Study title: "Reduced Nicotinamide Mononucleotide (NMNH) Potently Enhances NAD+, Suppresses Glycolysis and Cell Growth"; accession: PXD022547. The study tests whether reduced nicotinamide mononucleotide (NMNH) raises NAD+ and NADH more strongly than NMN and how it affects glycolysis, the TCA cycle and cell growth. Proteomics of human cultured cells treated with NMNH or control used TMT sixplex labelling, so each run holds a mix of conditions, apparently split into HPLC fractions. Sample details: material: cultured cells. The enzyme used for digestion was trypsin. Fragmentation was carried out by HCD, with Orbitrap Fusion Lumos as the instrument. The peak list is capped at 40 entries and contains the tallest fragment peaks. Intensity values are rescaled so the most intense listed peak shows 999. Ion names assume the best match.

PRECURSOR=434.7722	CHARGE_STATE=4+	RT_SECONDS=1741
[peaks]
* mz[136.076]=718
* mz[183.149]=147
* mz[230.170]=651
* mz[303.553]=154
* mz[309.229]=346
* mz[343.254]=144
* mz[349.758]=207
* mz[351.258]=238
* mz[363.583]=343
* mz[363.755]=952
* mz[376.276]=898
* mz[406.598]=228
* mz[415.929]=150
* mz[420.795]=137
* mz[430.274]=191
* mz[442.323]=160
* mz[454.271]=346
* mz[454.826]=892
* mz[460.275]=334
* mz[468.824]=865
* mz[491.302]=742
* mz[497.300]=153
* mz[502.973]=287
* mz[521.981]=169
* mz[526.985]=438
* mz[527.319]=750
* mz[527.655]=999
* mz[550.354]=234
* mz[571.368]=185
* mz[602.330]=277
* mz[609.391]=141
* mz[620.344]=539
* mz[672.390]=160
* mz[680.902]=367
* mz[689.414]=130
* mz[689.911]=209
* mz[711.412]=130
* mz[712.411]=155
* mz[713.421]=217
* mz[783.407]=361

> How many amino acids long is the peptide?
Residue count: 8.

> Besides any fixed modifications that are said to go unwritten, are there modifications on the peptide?
The answer is yes: a TMT 6/10/11-plex tag on the N-terminus, a TMT 6/10/11-plex tag on K1 and a TMT 6/10/11-plex tag on K8.

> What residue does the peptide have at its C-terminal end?
Lysine, i.e. K.

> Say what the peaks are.
y(1) +K(+229.16) (376.276), y(2) +D (491.302), y(3) +E (620.344), y(4) +Y (783.407), b(3)(2+) +(+229.16)-K(+229.16)RP (420.795), b(6)(3+) +IYE (415.929), b(7)(2+) +D (680.902), b(7)(3+) (454.271), y(3)-H2O (602.330), b(2)-NH3(2+) (363.755), b(4)-NH3(2+) (468.824), b(5)-NH3(2+) (550.354), b(7)-NH3(2+) (672.390), imm Y (136.076), cleaved tag (230.170)

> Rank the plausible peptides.
(+229.16)-K(+229.16)RPIYEDK(+229.16)
Assignment confidence: 99%

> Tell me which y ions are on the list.
y1, y2, y3 and y4.